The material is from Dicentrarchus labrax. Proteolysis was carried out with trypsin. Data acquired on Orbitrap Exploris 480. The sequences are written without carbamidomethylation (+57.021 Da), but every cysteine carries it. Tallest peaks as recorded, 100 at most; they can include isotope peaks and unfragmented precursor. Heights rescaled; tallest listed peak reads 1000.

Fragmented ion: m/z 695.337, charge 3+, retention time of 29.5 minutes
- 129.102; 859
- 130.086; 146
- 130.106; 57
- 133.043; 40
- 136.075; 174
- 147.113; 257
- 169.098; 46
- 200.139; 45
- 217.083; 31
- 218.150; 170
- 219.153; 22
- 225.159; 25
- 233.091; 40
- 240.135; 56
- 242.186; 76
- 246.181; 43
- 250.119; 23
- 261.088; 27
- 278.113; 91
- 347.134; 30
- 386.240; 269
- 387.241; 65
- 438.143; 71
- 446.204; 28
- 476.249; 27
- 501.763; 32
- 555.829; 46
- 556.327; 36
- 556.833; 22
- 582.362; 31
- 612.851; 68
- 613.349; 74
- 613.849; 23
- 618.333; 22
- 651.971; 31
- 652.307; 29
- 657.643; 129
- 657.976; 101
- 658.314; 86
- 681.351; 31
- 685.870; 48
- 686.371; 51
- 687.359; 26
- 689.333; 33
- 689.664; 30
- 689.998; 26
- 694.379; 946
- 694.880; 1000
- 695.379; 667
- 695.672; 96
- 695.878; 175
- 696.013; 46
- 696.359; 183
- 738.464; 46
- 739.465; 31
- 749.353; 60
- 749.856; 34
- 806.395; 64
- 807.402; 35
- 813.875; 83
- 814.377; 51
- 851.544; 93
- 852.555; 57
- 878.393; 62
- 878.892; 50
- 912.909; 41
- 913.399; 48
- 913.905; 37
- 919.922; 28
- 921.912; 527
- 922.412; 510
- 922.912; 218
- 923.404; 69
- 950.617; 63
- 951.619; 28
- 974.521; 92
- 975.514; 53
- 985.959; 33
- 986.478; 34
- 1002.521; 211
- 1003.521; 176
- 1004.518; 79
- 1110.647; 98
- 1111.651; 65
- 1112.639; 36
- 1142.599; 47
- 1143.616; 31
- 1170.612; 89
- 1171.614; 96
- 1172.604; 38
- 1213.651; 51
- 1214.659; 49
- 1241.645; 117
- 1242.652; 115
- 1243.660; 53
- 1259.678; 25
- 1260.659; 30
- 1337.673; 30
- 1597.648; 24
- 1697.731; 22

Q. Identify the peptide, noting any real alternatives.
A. LKSEECSGLEERYEQVK, probability 99%

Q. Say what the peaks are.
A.
129.102 → y1-H2O
130.086 → y1-NH3
130.106 → y1-H2O+i
133.043 → Imm-C(cam)
136.075 → Imm-Y
147.113 → y1
225.159 → b2-NH3
242.186 → b2
246.181 → y2
446.204 → b8^2
476.249 → y7^2
657.643 → y16^3
657.976 → y16^3+i
658.314 → y16^3+2i
689.333 → p-H2O^3
689.664 → p-H2O^3+i
689.998 → p-H2O^3+2i
749.353 → y12^2
749.856 → y12^2+i
813.875 → y13^2
814.377 → y13^2+i
878.393 → y14^2
878.892 → y14^2+i
912.909 → y15-H2O^2
913.399 → y15-NH3^2
913.905 → y15-NH3^2+i
919.922 → b15^2
921.912 → y15^2
922.412 → y15^2+i
922.912 → y15^2+2i
985.959 → y16^2
986.478 → b9-H2O
1337.673 → y11